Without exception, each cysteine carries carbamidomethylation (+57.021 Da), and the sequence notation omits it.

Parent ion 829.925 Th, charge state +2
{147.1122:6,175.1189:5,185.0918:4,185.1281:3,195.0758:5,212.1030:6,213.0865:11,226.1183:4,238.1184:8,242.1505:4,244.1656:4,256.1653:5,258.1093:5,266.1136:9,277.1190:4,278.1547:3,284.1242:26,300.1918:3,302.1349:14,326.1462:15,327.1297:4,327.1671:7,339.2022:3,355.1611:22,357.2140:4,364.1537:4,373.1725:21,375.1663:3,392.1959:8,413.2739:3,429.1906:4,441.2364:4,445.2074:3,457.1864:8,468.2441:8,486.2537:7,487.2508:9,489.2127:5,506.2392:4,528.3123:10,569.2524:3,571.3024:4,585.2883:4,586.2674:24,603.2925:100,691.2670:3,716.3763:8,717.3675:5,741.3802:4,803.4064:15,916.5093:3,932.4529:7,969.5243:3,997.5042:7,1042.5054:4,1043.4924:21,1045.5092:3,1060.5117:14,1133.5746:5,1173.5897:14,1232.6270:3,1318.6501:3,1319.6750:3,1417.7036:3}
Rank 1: ETAALIQESLPNNMK
Confidence: secure, 99%
Other candidates: none
Elemental formula: C70H119N19O25S | Source protein: Serine/threonine-protein phosphatase PGAM5, mitochondrial (g.17149, A0A1B6EXN2) | Residues: 142-156 | Order taken from the database: E1-A3
Matched peaks:
y1 147.1122
internal AL 185.1281
internal PN 212.1030
b2-H2O 213.0865
internal IQ 242.1505
internal AAL 256.1653
internal QE 258.1093
y2 278.1547
b3-H2O 284.1242
b3 302.1349
internal PNN 326.1462
b4-H2O 355.1611
internal TAAL 357.2140
b4 373.1725
y3-NH3 375.1663
y3 392.1959
internal PNNM 457.1864
b5-H2O 468.2441
b5 486.2537
y4-NH3 489.2127
y4 506.2392
y5-NH3 586.2674
y5 603.2925
y6 716.3763
y7 803.4064
y8 932.4529
y9-H2O 1042.5054
y9-NH3 1043.4924
y9 1060.5117
y10 1173.5897

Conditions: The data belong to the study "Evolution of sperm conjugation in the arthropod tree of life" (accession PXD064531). Conditions of this sample: organism: Cuerna striata; material: spermatostyles (pooled from several males); extract: SDS-PAGE gel slice, in-gel tryptic digest; fraction: gel slice 4. The digestion used trypsin. MS used: Orbitrap Fusion Lumos.